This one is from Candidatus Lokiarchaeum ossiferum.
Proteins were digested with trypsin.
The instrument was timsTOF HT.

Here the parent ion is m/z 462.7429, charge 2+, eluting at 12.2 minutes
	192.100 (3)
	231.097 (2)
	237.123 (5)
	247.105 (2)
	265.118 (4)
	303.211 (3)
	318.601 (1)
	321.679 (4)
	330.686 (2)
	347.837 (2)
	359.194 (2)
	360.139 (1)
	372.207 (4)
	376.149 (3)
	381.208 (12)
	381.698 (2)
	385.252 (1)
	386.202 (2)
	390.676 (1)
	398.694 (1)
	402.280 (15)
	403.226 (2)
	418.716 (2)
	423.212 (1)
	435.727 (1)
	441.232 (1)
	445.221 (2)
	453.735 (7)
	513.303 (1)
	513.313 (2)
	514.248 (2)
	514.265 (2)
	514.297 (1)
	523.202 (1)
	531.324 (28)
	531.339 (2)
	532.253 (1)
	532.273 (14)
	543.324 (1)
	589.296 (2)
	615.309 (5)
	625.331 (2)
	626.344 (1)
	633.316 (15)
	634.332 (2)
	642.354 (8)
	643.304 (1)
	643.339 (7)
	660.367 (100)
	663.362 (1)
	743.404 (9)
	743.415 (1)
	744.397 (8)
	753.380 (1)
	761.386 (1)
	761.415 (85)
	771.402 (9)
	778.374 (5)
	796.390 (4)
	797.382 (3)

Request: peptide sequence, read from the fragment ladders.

The precursor at m/z 462.7429, charge 2+, has a neutral mass of 923.471 Da.

y series, read from the C-terminus, beginning at water plus a proton (19.018):
y2 303.211: +284.193 = a gap that may be K + R (this step gives no order)
y3 402.280: +99.069 = V
y4 531.324: +129.044 = E
y5 660.367: +129.043 = E
y6 761.415: +101.048 = T
From the last y ion up to MH+: 163.06 = Y

b series, N-terminal residue first, counted from a proton (1.007):
b2 265.118: +264.111 = a gap that may be T + Y (this step gives no order)
b4 523.202: +258.084 = a gap consistent with E + E
b6 778.374: +255.172 = a gap that may be R + V (this step gives no order)
How far from the last b ion to MH+ minus water? 128.09 = K

Across the two ladders, b 778.374 to the complement of y 303.211: 156.10 = R

With a calculated mass of 923.471 Da, YTEEVRK is the matched peptide.

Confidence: secure
Peak annotations: 231.097 is internal TE, 237.123 is a2, 247.105 is b2-H2O, 265.118 is b2, 303.211 is y2, 321.679 is y5-H2O 2+, 330.686 is y5 2+, 360.139 is internal TEE, 372.207 is y6-H2O 2+, 376.149 is b3-H2O, 381.208 is y6 2+, 385.252 is y3-NH3, 402.280 is y3, 453.735 is p-H2O 2+, 513.313 is y4-H2O, 514.297 is y4-NH3, 523.202 is b4, 531.324 is y4, 642.354 is y5-H2O, 643.339 is y5-NH3, 660.367 is y5, 743.404 is y6-H2O, 744.397 is y6-NH3, 761.415 is y6, 778.374 is b6